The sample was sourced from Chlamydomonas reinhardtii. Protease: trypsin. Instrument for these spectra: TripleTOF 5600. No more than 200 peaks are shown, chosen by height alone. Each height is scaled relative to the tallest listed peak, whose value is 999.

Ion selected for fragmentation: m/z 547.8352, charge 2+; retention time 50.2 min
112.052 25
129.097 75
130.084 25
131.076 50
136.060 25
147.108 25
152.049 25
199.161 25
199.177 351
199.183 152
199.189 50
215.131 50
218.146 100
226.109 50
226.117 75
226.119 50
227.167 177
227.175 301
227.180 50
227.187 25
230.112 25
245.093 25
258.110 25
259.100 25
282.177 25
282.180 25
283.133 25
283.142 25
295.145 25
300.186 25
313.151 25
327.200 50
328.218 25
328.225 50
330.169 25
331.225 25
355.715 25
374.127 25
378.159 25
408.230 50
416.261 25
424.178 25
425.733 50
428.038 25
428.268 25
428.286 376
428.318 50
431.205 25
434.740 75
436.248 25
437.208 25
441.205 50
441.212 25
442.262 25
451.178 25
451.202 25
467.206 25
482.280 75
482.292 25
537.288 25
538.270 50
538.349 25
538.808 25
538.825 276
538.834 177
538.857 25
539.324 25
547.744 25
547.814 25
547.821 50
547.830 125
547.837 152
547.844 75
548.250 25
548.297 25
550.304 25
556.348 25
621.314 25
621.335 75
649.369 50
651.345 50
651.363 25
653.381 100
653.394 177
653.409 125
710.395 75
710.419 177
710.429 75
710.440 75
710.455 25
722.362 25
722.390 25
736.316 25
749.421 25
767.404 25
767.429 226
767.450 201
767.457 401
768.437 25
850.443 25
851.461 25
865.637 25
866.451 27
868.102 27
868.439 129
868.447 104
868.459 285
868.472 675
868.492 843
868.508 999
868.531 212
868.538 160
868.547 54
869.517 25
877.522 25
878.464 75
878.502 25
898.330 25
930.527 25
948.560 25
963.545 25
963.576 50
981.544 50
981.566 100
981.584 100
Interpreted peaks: 130.084 y1-NH3, 199.183 a2, 218.146 y2, 227.175 b2, 282.180 internal PIA, 283.142 internal GPQ, 313.151 internal TGGP, 327.200 y6++, 328.225 b3, 355.715 y7++, 428.286 y4, 434.740 y9++, 442.262 b5, 482.280 y10-H2O++, 538.825 precursor-H2O++, 539.324 precursor-H2O++ isotope, 547.830 precursor++, 556.348 y5, 649.369 b7-H2O, 653.394 y6, 710.419 y7, 767.450 y8, 851.461 y9-NH3, 868.492 y9, 877.522 b9, 930.527 b10-H2O, 948.560 b10, 963.576 y10-H2O, 981.566 y10
Best candidate: ILTGGPQPIAK
Probability correct: 99%
Mods: none
Mass error: +5.8 ppm
Cleavages seen: 9 of 10
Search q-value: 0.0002
From protein: phosphoenolpyruvate carboxykinase (ATP) (CHLRE_02g141400v5, A8J0N7)
Position in protein: 586-596